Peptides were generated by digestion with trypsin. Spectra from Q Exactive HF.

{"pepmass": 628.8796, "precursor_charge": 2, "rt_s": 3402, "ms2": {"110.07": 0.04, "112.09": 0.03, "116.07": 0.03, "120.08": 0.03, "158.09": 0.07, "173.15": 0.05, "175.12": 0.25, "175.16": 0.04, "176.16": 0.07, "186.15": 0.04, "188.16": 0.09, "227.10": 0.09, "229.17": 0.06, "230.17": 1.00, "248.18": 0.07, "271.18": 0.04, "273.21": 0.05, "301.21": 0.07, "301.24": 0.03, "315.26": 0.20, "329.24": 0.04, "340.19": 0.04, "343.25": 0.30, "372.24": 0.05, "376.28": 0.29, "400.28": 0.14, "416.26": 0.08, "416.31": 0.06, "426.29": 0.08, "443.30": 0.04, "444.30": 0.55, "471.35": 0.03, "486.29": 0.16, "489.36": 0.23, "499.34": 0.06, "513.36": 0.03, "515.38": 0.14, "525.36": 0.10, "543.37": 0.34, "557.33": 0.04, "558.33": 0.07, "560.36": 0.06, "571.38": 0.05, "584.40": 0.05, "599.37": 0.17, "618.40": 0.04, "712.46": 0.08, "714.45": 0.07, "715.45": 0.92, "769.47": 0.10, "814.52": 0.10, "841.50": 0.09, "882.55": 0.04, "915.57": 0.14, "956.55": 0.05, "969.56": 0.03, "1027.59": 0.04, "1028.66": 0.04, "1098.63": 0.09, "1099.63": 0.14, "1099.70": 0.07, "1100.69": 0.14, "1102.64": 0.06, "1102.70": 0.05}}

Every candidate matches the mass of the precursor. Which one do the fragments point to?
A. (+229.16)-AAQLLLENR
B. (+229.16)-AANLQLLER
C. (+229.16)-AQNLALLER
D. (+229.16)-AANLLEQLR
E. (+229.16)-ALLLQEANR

(+229.16)-AANLLEQLR, labeled D. Number of matched b and y ions: 4 for A, 6 for B, 4 for C, 10 for D and 3 for E.

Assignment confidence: very strong, 99%
Ions assigned: {"imm. R-NH3": 112.09, "y1-NH3": 158.09, "y1": 175.12, "whole tag": 230.17, "y2-NH3": 271.18, "a1": 273.21, "b1": 301.21, "b2": 372.24, "y3": 416.26, "b3": 486.29, "a4": 571.38, "b4": 599.37, "b5": 712.46, "b6": 841.50, "y8": 956.55, "b7": 969.56}
Looks chimeric with: (+229.16)-LTVPEIK(+229.16), 2+, precursor 629.41. Ions: y1 376.28, b2 444.30, y2 489.36, b3 543.37, y3 618.40, y4 715.45, b5 769.47, y5 814.52, b6 882.55, y6 915.57